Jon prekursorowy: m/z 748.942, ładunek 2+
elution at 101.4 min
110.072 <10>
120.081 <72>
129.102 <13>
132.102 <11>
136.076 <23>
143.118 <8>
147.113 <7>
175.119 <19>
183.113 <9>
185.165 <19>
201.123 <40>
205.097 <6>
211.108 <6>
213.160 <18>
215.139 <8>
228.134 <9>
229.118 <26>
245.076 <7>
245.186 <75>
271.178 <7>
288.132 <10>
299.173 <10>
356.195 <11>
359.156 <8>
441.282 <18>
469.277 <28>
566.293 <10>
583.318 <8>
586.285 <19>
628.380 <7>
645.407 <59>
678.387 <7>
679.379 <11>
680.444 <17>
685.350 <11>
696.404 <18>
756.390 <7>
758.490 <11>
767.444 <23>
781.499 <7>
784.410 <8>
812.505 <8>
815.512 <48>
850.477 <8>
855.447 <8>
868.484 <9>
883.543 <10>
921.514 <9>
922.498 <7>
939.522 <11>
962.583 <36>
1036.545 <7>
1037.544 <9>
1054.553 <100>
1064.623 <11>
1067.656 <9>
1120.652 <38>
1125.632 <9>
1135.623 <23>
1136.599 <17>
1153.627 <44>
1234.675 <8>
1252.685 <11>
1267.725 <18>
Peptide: AGGLGINLATADVVIL
Confidence: very strong
Also possible: none
Modifications: none
Theoretical neutral mass: 1495.8610 Da
Matched intensity: 49%
Observed mass: 1495.869 Da
Labelled peaks: 1054.553 (b12) | 245.186 (y2) | 1153.627 (b13) | 469.277 (b6) | 767.444 (b9) | 1135.623 (b13-H2O) | 185.165 (internal-VI-CO) | 441.282 (a6) | 696.404 (b8) | 213.160 (internal-VI) | 1136.599 (b13-NH3) | 132.102 (y1) | 939.522 (b11) | 1252.685 (b14) | 356.195 (b5) | 679.379 (b8-NH3) | 299.173 (b4) | 566.293 (b7-NH3) | 1037.544 (b12-NH3) | 868.484 (b10) | 228.134 (internal-IN) | 921.514 (b11-H2O) | 1125.632 (a13) | 583.318 (b7) | 850.477 (b10-H2O) | 359.156 (internal-ATAD) | 1234.675 (b14-H2O) | 1036.545 (b12-H2O) | 271.178 (a4) | 922.498 (b11-NH3) | 678.387 (b8-H2O)

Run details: Biological source: Homo sapiens. Sample conditions: material: cells; extract: anti-Flag immunoprecipitation. Cleavage enzyme: trypsin. Instrument: Q Exactive HF (fragmentation by HCD).